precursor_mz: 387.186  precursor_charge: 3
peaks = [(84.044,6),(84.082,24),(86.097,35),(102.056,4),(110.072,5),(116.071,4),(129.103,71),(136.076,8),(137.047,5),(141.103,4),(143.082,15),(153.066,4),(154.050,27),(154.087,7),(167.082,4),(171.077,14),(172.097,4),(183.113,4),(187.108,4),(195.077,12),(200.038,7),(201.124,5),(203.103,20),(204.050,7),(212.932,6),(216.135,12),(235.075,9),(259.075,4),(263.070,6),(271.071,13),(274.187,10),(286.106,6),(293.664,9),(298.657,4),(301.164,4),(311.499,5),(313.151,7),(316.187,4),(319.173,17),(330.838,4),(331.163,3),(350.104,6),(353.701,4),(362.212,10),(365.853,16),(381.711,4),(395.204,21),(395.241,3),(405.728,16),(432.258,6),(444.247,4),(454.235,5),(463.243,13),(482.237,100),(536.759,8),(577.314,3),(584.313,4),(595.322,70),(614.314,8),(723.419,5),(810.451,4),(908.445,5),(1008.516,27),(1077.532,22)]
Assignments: 395.204 = y3; 482.237 = y4; 595.322 = y5; 723.419 = y6; 362.212 = y6(2+); 810.451 = y7; 405.728 = y7(2+); 463.243 = y8(2+); 536.759 = y9(2+); 235.075 = b2; 350.104 = b3; 577.314 = y5-H2O; 353.701 = y6-NH3(2+); 908.445 = y8-NH3; 454.235 = y8-H2O(2+); 1008.516 = y9-CH4SO; 171.077 = b2-CH4SO; 286.106 = b3-CH4SO; 614.314 = b6-CH4SO; 365.853 = precursor-CH4SO(3+); 183.113 = internal LS-H2O; 201.124 = internal LS; 216.135 = internal SK; 263.070 = internal M(ox)D; 301.164 = internal SGR; 313.151 = internal DSK-H2O; 331.163 = internal DSK; 444.247 = internal DSKL; 84.082 = imm K-NH3; 86.097 = imm L/I; 136.076 = imm Y
Matches:
1) SM(ox)DSKLSGRY (0.99)
Calculated mass: 1158.5339 Da | Share of listed intensity explained: 59% | Protein: Small acidic protein (SMAP, O00193) | Residues: 87-96 | Observed mass: 1158.536 Da | Residues the ladder does not order: G8-Y10

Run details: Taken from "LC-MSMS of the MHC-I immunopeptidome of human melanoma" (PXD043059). Taxonomy: Homo sapiens. Protease: none. The mass spectrometer used for acquisition was orbitrap.